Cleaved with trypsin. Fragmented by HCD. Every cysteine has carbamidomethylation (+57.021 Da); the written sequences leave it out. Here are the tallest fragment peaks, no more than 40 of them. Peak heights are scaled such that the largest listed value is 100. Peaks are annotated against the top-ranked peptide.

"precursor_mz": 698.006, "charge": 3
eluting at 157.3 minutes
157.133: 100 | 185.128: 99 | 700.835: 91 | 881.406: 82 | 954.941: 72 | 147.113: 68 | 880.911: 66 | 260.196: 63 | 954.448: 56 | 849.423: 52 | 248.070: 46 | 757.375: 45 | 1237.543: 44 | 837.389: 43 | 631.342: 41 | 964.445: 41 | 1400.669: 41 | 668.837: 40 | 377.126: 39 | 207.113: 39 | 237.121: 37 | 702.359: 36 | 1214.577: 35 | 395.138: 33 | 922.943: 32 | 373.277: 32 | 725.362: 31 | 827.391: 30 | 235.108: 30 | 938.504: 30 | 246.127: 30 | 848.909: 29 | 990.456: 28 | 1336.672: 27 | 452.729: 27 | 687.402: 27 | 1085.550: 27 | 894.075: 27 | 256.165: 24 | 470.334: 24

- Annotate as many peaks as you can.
  y1 +K 147.113 | y2 +L 260.196 | y3 +I 373.277 | y6 +NAE 687.402 | y8 +NH 938.504 | y9 +M[Oxidation] 1085.550 | y10 +E 1214.577 | y11 +W 1400.669 | y11 2+ 700.835 | y12 2+ +I 757.375 | y13 2+ +C 837.389 | y14 2+ +S 880.911 | y15 2+ +F 954.448 | b2 +LA 185.128 | y11-CH4SO 1336.672 | y11-CH4SO 2+ 668.837 | y14-CH4SO 2+ 848.909 | b16-H2O 2+ 964.445 | a2 157.133 | internal-FS-CO 207.113 | internal-FS 235.108 | internal-SC 248.070 | internal-FSC-H2O 377.126 | internal-FSC 395.138 | y14 2+ iso1 881.406 | y15 2+ iso1 954.941

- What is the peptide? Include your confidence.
  LAFSCIWEM[Oxidation]NHNAEILK - firm, 99%

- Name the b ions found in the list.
  b2.

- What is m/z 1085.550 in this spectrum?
  m/z 1085.550 represents y9, namely the last 9 residues (MNHNAEILK), charge 1+.